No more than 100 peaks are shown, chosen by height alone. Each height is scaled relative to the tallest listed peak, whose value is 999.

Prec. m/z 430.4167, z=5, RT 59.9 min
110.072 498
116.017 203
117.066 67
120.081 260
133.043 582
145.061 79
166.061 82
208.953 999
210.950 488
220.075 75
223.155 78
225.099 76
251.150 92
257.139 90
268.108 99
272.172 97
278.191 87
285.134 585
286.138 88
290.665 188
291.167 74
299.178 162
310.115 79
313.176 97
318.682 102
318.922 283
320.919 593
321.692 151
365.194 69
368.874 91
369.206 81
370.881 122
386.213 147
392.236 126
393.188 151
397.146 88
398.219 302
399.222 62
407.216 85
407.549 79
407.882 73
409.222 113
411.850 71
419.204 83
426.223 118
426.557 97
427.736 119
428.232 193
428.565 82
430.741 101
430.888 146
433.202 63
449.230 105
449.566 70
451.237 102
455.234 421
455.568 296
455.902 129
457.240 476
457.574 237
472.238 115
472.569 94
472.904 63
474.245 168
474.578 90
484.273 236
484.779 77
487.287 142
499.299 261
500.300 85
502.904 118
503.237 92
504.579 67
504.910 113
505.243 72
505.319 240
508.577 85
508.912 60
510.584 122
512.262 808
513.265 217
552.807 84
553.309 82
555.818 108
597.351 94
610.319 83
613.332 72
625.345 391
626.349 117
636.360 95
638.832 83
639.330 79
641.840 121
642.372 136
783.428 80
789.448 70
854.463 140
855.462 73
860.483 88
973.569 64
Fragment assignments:
y2 +PR 272.172
y3 +N 386.213
y4 +L 499.299
y5 +H 636.360
y5++ 318.682
y6 +F 783.428
y7 +A 854.463
y7++ 427.736
y8++ +I 484.273
y9++ +H 552.807
y9+++ 368.874
y10++ +N[Deamidated] 610.319
y10+++ 407.216
y11++ +G 638.832
y11+++ 426.223
y12+++ +S 455.234
y13+++ +C[Carbamidomethyl] 508.577
b2 +FH 285.134
b3 +I 398.219
b4 +N 512.262
b5 +L 625.345
b5++ 313.176
b6++ +C[Carbamidomethyl] 393.188
b13+++ 504.910
a2 257.139
a5 597.351
int GN[Deamidated]H 310.115
int HIN 365.194
int SGN[Deamidated]H 397.146
immonium H 110.072
immonium F 120.081
immonium C(cam) 133.043
b2 isotope 286.138
y9+++ isotope 369.206
b3 isotope 399.222
y10+++ isotope 407.549
y10+++ 2nd isotope 407.882
y11+++ isotope 426.557
y12+++ isotope 455.568
y12+++ 2nd isotope 455.902
y8++ isotope 484.779
y4 isotope 500.300
b13+++ isotope 505.243
y13+++ isotope 508.912
b4 isotope 513.265
y9++ isotope 553.309
b5 isotope 626.349
y11++ isotope 639.330
y7 isotope 855.462
Proposed sequence: FHINLC[Carbamidomethyl]SGN[Deamidated]HIAFHLNPR
Confidence: almost certain
Not ruled out: none
Chemical formula: C96H142N30O25S
Precursor mass error: -0.6 ppm
Matched intensity: 51%
Cleavages seen: 15 of 17
Protein: Galectin-9 (LGALS9, O00182)
Species: Homo sapiens
Residues whose order the peaks leave open: F1-H2, P17-R18

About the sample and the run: Source species: Homo sapiens. Sample conditions: strain: Jurkat; extract: K-GG peptide immunoprecipitation; method: SILAC triple labelling (light/medium/heavy), basic reversed-phase fractionation; fraction: basic reversed-phase fraction 6. The digestion used trypsin. Acquired with HCD fragmentation.